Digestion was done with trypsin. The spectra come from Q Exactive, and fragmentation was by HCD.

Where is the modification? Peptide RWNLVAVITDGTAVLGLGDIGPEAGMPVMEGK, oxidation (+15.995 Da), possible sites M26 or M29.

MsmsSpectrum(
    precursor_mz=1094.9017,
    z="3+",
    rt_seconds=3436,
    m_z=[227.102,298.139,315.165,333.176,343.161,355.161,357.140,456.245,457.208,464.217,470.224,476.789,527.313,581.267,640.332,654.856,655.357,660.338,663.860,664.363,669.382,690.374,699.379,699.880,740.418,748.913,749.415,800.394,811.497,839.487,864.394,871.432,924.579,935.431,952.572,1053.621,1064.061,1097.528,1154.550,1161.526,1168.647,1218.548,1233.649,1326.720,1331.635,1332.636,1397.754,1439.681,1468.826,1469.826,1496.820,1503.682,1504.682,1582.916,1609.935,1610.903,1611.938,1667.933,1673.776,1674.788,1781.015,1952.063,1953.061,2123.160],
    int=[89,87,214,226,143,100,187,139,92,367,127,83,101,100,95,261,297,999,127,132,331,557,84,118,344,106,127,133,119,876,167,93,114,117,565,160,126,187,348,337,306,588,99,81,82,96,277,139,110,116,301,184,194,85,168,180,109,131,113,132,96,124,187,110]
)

The modification lies on M26, hence RWNLVAVITDGTAVLGLGDIGPEAGM[Oxidation]PVMEGK. y4 at 464.217 and y6 at 660.338 can be matched with the modification on M26, but not with it on M29.

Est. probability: 99%
Fragment assignments: 227.102 [internal PE] | 298.139 [internal PEA] | 315.165 [y3-H2O] | 333.176 [y3] | 343.161 [internal GLGD] | 355.161 [internal GPEA] | 457.208 [internal PVME] | 464.217 [y4] | 476.789 [b8++] | 527.313 [b9++] | 581.267 [y11++] | 654.856 [b12-H2O++] | 655.357 [b12-H2O++ isotope] | 660.338 [y6] | 663.860 [b12++] | 664.363 [b12++ isotope] | 669.382 [b5] | 690.374 [b13-H2O++] | 699.379 [b13++] | 699.880 [b13++ isotope] | 740.418 [b6] | 748.913 [b14++] | 749.415 [b14++ isotope] | 800.394 [y8-CH4SO] | 811.497 [a7] | 839.487 [b7] | 864.394 [y8] | 871.432 [y9-CH4SO] | 924.579 [a8] | 935.431 [y9] | 952.572 [b8] | 1053.621 [b9] | 1097.528 [y11-CH4SO] | 1154.550 [y12-CH4SO] | 1161.526 [y11] | 1168.647 [b10] | 1218.548 [y12] | 1326.720 [b12] | 1331.635 [y13] | 1332.636 [y13 isotope] | 1397.754 [b13] | 1439.681 [y15-CH4SO] | 1468.826 [a14] | 1469.826 [a14 isotope] | 1496.820 [b14] | 1503.682 [y15] | 1504.682 [y15 isotope] | 1673.776 [y17] | 1674.788 [y17 isotope] | 1952.063 [b19] | 1953.061 [b19 isotope]